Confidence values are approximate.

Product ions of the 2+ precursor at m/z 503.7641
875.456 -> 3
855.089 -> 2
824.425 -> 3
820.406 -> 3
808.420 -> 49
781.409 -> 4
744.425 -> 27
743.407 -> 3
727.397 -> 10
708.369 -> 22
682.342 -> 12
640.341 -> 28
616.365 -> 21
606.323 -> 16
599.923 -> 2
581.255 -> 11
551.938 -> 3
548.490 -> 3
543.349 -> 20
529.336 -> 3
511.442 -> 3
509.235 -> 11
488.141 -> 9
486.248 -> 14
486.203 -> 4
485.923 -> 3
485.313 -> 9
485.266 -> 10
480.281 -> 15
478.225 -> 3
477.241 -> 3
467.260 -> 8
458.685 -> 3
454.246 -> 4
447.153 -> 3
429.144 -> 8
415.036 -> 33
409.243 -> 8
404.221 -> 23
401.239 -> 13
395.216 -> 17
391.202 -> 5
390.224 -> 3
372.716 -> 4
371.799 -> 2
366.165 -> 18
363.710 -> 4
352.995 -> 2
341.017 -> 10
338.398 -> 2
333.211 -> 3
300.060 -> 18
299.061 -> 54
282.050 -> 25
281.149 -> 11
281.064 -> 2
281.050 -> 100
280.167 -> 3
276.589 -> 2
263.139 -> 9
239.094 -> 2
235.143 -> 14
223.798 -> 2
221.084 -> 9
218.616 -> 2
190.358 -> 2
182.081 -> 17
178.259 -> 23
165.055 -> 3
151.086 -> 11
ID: QPVSDAKVY, probability 0.99
Elemental formula: C45H71N11O15; Calculated mass: 1005.5131 Da; Matched intensity: 22%; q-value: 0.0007; Source protein: Threonylcarbamoyladenosine tRNA methylthiotransferase (CDKAL1, Q5VV42); Residues: 490-498; Protein's organism: Homo sapiens; Stretches of unproven order: Q1-P2, S4-D5
Explained peaks:
182.08 y1
281.15 y2
404.22 b8-18^2+
409.24 y3
480.28 y4
509.24 b5-18
581.26 b6-17
682.34 y6
708.37 b7-18
781.41 y7
808.42 b8-17
Apparently also in the isolation window: VYQSKPATL/2 at m/z 503.78, with b2 263.14, y4 401.24, y5 529.34, b5 606.32, y6 616.37, y7 744.43, b8 875.46

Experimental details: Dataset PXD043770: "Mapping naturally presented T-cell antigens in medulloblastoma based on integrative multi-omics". Sample source (organism): Homo sapiens. Sample details: material: brain tumor tissue; clinical group: medulloblastoma; extract: HLA class I immunoprecipitation (W6/32). Keep in mind that nobody digested this sample with a protease before measuring it. The instrument in this experiment was Orbitrap Fusion Lumos; ions were fragmented by CID.